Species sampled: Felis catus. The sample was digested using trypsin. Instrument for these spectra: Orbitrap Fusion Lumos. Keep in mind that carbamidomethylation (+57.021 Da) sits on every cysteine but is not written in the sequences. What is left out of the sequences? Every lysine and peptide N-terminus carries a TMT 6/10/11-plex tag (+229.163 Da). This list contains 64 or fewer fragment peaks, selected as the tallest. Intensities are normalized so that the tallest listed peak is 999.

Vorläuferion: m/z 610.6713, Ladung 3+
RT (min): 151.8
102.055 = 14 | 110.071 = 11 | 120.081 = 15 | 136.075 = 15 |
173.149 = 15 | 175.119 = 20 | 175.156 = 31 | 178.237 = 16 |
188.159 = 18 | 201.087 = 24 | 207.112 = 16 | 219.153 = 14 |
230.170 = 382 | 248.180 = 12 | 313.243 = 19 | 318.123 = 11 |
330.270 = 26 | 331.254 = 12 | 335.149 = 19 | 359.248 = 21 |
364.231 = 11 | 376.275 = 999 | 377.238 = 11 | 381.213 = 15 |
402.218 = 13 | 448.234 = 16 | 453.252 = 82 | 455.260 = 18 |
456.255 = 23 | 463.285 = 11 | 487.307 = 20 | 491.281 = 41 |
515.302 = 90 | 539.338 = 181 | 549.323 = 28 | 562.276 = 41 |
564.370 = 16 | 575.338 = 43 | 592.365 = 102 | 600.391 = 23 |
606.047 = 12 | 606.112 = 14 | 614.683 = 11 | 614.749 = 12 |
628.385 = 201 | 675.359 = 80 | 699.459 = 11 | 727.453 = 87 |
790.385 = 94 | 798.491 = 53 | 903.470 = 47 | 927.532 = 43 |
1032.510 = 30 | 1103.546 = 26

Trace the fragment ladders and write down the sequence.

The precursor at m/z 610.6713, charge 3+, has a neutral mass of 1828.992 Da.

For the y series, read from the C-terminus and start from water plus a proton (19.018):
y1 175.119: +156.101 = R
y2 335.149: +160.030 = C(+57.02)
y3 448.234: +113.085 = L/I
y4 562.276: +114.042 = N
y5 675.359: +113.083 = L/I
y6 790.385: +115.026 = D
y7 903.470: +113.085 = L/I
y8 1032.510: +129.040 = E
y9 1103.546: +71.036 = A
Subtracting the last y ion from MH+: 726.45 = an unresolved gap

b ladder (N-terminus first), start = proton (1.007):
b2 402.218: +401.211 = a gap that fits D + G, after taking off the terminal +229.16 (order open)
b3 515.302: +113.084 = L/I
b4 628.385: +113.083 = L/I
b5 727.453: +99.068 = V
b6 798.491: +71.038 = A
b7 927.532: +129.041 = E

From these steps alone: [401.211 Da]LLVAELDLNLCR. L stands for leucine or isoleucine, which have the same mass.

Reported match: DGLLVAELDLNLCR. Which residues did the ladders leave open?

(tmt)-DG weighs 401.211, for the gap of 401.211.
Calculated mass 1828.992 Da; observed 1828.992 Da.

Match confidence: near certain
Assignments: 102.055 is immonium E, 175.119 is y1, 230.170 is whole tag, 318.123 is y2-17, 335.149 is y2, 402.218 is b2, 448.234 is y3, 487.307 is a3, 515.302 is b3, 562.276 is y4, 600.391 is a4, 628.385 is b4, 675.359 is y5, 699.459 is a5, 727.453 is b5, 790.385 is y6, 798.491 is b6, 903.470 is y7, 927.532 is b7, 1032.510 is y8, 1103.546 is y9